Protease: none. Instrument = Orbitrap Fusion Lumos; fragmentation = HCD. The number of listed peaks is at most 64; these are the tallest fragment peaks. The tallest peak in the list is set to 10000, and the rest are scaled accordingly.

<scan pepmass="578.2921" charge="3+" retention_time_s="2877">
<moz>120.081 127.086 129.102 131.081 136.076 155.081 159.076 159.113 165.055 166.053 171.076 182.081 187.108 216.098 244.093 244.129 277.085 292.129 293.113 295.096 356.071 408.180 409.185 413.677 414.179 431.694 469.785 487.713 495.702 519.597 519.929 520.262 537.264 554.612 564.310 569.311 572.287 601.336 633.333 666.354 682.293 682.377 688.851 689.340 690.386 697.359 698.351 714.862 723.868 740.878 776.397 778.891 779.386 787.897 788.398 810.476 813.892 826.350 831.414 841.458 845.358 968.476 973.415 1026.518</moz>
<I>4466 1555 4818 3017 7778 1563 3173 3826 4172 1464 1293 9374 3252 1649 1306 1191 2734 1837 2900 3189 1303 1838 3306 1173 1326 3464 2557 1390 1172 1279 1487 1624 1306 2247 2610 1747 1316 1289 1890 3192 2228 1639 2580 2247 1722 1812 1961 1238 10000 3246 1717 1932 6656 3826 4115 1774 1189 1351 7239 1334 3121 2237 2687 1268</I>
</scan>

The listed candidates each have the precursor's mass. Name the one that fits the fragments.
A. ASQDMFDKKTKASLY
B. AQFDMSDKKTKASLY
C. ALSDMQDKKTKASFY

A
Matched ions (b and y): 10 for A, 6 for B and 3 for C.

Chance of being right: 99%
Fragment annotation:
| m/z | ion |
|---|---|
| 120.081 | immonium F |
| 131.081 | a2 |
| 136.076 | immonium Y |
| 159.076 | b2 |
| 182.081 | y1 |
| 216.098 | int. SQ |
| 244.093 | int. QD |
| 244.129 | int. DK |
| 469.785 | y8^2 |
| 554.612 | y14^3 |
| 572.287 | p-H2O^3 |
| 666.354 | y11^2 |
| 682.377 | y6 |
| 714.862 | y12-H2O^2 |
| 723.868 | y12^2 |
| 776.397 | b14^2 |
| 778.891 | y13-H2O^2 |
| 779.386 | y13-NH3^2 |
| 787.897 | y13^2 |
| 788.398 | y13^2+i |
| 810.476 | y7 |
| 831.414 | y14^2 |